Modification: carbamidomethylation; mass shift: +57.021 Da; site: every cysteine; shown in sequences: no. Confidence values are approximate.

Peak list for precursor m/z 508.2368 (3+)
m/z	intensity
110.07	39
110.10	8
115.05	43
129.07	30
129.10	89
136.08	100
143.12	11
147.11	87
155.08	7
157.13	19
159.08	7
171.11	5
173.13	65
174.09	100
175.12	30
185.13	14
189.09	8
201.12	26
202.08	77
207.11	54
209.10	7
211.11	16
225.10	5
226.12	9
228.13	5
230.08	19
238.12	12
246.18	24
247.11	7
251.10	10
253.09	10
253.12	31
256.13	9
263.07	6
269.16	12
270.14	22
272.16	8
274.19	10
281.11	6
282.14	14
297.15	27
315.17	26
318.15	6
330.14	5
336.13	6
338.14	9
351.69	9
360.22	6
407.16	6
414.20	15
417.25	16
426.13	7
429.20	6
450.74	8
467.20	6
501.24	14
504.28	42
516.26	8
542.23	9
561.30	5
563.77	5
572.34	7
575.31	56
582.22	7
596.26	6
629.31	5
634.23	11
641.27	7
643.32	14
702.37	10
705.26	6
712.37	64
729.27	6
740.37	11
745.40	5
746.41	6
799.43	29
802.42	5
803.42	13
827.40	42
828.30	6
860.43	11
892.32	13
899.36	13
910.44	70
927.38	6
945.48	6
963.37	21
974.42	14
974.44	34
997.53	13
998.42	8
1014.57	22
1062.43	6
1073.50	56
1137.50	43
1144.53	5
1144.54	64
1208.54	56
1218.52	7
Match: NSIAYM(ox)DHASGNVK
Estimated confidence: 99%
Formula: C63H99N19O23S; Share of listed intensity explained: 63%; Cleavages seen: 12 of 13; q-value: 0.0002; Stretches of unproven order: N1-S2
Peaks accounted for:
147.11 → y1
246.18 → y2
360.22 → y3
417.25 → y4
504.28 → y5
575.31 → y6
712.37 → y7
827.40 → y8
414.20 → y8^2
974.44 → y9
1137.50 → y10
1208.54 → y11
202.08 → b2
315.17 → b3
129.10 → y1-H2O
910.44 → y9-CH4SO
1073.50 → y10-CH4SO
1144.54 → y11-CH4SO
596.26 → y11-NH3^2
297.15 → b3-H2O
174.09 → a2
157.13 → internal IA-CO
159.08 → internal AS
173.13 → internal SI-CO
185.13 → internal IA
201.12 → internal SI
209.10 → internal HA
225.10 → internal DH-CO
253.09 → internal DH
263.07 → internal M(ox)D
272.16 → internal SIA
330.14 → internal ASGN
426.13 → internal YM(ox)D
110.07 → imm(H)
136.08 → imm(Y)

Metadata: The analysed material came from Canis lupus familiaris. Peptides were generated by digestion with trypsin. Instrument used: Q Exactive Plus.